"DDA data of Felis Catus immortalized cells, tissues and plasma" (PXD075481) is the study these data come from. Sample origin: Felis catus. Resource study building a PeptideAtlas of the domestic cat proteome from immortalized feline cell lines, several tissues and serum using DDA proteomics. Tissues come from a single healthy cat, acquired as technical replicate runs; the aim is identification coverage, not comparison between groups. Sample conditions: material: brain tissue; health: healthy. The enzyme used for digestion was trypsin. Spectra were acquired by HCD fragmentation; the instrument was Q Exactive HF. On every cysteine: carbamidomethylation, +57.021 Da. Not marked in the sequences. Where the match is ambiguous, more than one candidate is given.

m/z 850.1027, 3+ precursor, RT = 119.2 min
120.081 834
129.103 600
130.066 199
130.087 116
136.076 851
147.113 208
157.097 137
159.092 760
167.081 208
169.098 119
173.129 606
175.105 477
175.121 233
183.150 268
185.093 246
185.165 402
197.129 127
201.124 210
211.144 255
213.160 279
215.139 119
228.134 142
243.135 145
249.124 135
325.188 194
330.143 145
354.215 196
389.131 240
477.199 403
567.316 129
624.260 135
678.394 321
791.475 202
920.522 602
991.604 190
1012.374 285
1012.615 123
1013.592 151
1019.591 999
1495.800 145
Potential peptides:
1. KGPAPLNLEVPSYEFTGDDMVIVG, probability 0.90
Modifications: none | Elemental formula: C115H178N26O37S | Theoretical neutral mass: 2547.2567 Da | Mass error: +11.6 ppm | Matched intensity: 48% | Backbone bonds with an ion: 7 of 23 | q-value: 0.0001 | Protein: Cytochrome b-c1 complex subunit Rieske, mitochondrial (UQCRFS1, A0ABI7W692) | Precursor neutral mass: 2547.286 Da
Fragment matches: 120.081 (imm. F), 136.076 (imm. Y), 157.097 (y2-H2O), 169.098 (b2-NH3), 175.105 (y2), 325.188 (internal-PLN), 354.215 (b4), 389.131 (internal-TGDD), 477.199 (internal-PSYE), 567.316 (internal-PLNLE), 678.394 (b7), 791.475 (b8), 920.522 (b9), 1019.591 (b10), 1495.800 (b14)